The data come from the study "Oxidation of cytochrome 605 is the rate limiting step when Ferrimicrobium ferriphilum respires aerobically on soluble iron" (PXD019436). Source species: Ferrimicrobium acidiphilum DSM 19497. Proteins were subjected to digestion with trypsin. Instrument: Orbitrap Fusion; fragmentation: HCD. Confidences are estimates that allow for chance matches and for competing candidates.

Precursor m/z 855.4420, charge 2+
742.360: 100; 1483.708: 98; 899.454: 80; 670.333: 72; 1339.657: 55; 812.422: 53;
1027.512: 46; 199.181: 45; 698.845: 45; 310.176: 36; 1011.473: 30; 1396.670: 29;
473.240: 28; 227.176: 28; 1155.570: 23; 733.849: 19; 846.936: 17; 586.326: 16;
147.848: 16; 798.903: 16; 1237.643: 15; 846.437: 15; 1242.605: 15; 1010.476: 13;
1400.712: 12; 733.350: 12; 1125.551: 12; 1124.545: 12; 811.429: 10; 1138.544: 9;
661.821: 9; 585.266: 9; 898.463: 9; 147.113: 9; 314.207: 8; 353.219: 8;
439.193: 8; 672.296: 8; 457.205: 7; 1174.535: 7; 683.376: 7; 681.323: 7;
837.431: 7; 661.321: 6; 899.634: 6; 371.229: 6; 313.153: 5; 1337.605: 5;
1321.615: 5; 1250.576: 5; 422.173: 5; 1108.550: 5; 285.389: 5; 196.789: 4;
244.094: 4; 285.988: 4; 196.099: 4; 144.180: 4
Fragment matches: 147.113: y1; 310.176: y2; 473.240: y3; 586.326: y4; 812.422: y6; 899.454: y7; 1027.512: y8; 1155.570: y9; 1242.605: y10; 1339.657: y11; 670.333: y11++; 1396.670: y12; 698.845: y12++; 1483.708: y13; 742.360: y13++; 798.903: y14++; 227.176: b2; 314.207: b3; 371.229: b4; 683.376: b7; 811.429: b8; 898.463: b9; 1237.643: b12; 1400.712: b13; 1010.476: y8-NH3; 1138.544: y9-NH3; 661.321: y11-H2O++; 661.821: y11-NH3++; 733.350: y13-H2O++; 733.849: y13-NH3++; 353.219: b4-H2O; 199.181: a2; 846.437: prec-H2O++; 846.936: prec-NH3++; 313.153: int. PSQ
Putative peptide: IISGPSQQSPELYYK
Est. probability: 99%
PTMs: none | Molecular formula: C78H120N18O25 | Calculated monoisotopic mass: 1708.8672 Da | Share of listed intensity explained: 85% | Cleavages seen: 13 of 14 | Species: Ferrimicrobium acidiphilum | Specificity: one end was not made by the enzyme